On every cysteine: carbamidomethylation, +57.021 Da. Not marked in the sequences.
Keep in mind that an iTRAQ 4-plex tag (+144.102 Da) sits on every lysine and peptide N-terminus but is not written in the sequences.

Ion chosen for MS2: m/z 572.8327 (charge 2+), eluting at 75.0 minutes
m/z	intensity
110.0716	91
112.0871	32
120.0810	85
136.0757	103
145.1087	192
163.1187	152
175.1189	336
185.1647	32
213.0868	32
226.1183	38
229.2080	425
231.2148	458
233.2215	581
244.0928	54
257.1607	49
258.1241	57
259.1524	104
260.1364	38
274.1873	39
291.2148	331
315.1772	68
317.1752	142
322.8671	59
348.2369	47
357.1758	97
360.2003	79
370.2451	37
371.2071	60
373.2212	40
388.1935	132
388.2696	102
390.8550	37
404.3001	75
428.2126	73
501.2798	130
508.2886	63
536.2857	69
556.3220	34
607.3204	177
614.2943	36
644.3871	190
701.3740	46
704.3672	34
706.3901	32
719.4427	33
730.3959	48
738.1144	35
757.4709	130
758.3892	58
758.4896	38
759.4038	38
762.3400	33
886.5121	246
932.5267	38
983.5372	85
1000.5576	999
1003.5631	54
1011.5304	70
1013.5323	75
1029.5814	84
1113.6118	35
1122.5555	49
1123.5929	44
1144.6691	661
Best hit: NELAWLVR (prob. 0.99)
Error: -1.2 ppm | Cleavages seen: 6 of 7 | Protein: Lipoprotein (pilW, A0A1D3J2Z5) | Protein positions: 69-76 | Organism: Neisseria gonorrhoeae
Explained peaks:
175.12 y1
886.51 y7
145.11 whole tag
644.39 y5
388.19 b2
501.28 b3
757.47 y6
259.15 b1
360.20 a2
758.39 b5
257.16 y2-NH3
730.40 a5
274.19 y2
370.25 y3-NH3
556.32 y4-NH3
112.09 immonium R-NH3

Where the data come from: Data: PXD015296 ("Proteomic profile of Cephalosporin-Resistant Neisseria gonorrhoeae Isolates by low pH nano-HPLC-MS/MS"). Organism(s): Neisseria gonorrhoeae. Digestion of the proteins employed trypsin. Mass spectrometer used: Q Exactive.